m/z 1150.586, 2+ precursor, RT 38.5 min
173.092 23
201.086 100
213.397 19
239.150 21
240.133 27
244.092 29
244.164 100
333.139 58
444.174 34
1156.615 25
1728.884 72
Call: AEDQKPTTTATPAASVSETVAPK (0.60)
Peak identities: 201.086 (b2); 244.164 (y2); 1728.884 (y18); 444.174 (b4); 244.092 (int(DQ)); 240.133 (int(PAA)); 1156.615 (y12); 173.092 (a2)

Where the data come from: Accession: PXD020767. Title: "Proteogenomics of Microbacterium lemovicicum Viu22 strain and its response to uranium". Sample from Microbacterium sp. LEw-1055. The sample: strain: Viu22. The protease used was trypsin. Spectra from Q Exactive HF.